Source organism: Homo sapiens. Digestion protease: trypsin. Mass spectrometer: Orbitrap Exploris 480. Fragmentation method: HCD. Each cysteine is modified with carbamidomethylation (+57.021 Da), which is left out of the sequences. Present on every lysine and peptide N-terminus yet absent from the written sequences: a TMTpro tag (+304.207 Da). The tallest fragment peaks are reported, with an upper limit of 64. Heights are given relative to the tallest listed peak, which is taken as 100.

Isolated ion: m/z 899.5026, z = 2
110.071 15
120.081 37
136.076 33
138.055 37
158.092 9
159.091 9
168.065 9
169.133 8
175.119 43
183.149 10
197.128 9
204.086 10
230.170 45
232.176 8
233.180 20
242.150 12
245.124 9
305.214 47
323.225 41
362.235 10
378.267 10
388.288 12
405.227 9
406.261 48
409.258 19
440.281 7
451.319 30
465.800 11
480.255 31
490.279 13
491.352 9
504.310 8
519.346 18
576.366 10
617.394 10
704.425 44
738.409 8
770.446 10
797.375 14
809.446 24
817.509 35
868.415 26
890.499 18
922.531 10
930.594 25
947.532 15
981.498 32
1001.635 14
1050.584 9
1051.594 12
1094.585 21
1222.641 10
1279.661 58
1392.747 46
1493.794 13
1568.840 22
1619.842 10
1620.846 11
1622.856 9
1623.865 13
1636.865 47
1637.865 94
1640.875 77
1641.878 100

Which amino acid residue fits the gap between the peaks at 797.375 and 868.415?
Taking the difference yields 71.040, in agreement with alanine (A), residue mass 71.037.

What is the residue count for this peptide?
Number of residues: 14.

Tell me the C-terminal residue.
R, that is, arginine.

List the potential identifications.
1. TIGQILASTEAFSR, probability 99%

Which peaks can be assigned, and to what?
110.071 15 unknown
120.081 37 Imm-F
136.076 33 unknown
138.055 37 unknown
158.092 9 y1-NH3
159.091 9 unknown
168.065 9 unknown
169.133 8 unknown
175.119 43 y1
183.149 10 unknown
197.128 9 unknown
204.086 10 unknown
230.170 45 unknown
232.176 8 unknown
233.180 20 unknown
242.150 12 unknown
245.124 9 y2-NH3
305.214 47 tag ion
323.225 41 unknown
362.235 10 unknown
378.267 10 a1
388.288 12 unknown
405.227 9 unknown
406.261 48 b1
409.258 19 unknown
440.281 7 unknown
451.319 30 unknown
465.800 11 unknown
480.255 31 y4
490.279 13 unknown
491.352 9 a2
504.310 8 unknown
519.346 18 b2
576.366 10 b3
617.394 10 unknown
704.425 44 b4
738.409 8 unknown
770.446 10 unknown
797.375 14 y7
809.446 24 unknown
817.509 35 b5
868.415 26 y8
890.499 18 p-H2O^2
922.531 10 unknown
930.594 25 b6
947.532 15 unknown
981.498 32 y9
1001.635 14 b7
1050.584 9 unknown
1051.594 12 unknown
1094.585 21 y10
1222.641 10 y11
1279.661 58 y12
1392.747 46 y13
1493.794 13 unknown
1568.840 22 unknown
1619.842 10 unknown
1620.846 11 unknown
1622.856 9 unknown
1623.865 13 unknown
1636.865 47 unknown
1637.865 94 unknown
1640.875 77 unknown
1641.878 100 unknown

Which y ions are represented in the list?
y1, y4, y7, y8, y9, y10, y11, y12 and y13.

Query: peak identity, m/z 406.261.
The peak at m/z 406.261 is assigned to b1, which represents the first residue (T), charge 1+.